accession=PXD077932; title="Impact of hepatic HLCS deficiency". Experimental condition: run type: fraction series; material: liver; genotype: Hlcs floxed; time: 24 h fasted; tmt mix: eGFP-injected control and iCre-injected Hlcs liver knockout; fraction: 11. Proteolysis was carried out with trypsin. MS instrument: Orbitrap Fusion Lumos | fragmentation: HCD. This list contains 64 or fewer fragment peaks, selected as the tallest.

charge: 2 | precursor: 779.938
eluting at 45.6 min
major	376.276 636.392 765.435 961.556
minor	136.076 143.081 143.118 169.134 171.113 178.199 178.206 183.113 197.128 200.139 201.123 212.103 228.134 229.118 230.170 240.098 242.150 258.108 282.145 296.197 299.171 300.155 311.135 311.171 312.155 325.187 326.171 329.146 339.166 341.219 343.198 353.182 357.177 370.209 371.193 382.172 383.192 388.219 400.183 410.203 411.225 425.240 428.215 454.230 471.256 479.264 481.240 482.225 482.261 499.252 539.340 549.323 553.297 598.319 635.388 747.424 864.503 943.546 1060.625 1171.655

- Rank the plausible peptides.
  AAVEQVPVEPYK(+229.16) - near certain

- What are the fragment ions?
  136.076 (immonium Y), 143.081 (b2), 143.118 (internal-AV-CO), 169.134 (internal-VP-CO), 171.113 (internal-AV), 197.128 (internal-VP), 200.139 (internal-QV-CO), 201.123 (internal-VE-CO), 228.134 (internal-QV), 229.118 (internal-VE), 230.170 (whole tag), 240.098 (internal-EQ-H2O), 242.150 (b3), 258.108 (internal-EQ), 282.145 (internal-AVE-H2O), 296.197 (internal-VPV), 300.155 (internal-AVE), 325.187 (internal-QVP), 326.171 (internal-PVE), 339.166 (internal-VEQ-H2O), 343.198 (a4), 353.182 (b4-H2O), 357.177 (internal-VEQ), 371.193 (b4), 376.276 (y1), 425.240 (internal-VPVE), 428.215 (internal-AVEQ), 454.230 (internal-EQVP), 471.256 (a5), 481.240 (b5-H2O), 482.225 (b5-NH3), 499.252 (b5), 539.340 (y2), 598.319 (b6), 636.392 (y3), 747.424 (y4-H2O), 765.435 (y4), 864.503 (y5), 943.546 (y6-H2O), 961.556 (y6), 1060.625 (y7), 1171.655 (y8-NH3)

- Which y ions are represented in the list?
  y1, y2, y3, y4, y5, y6 and y7.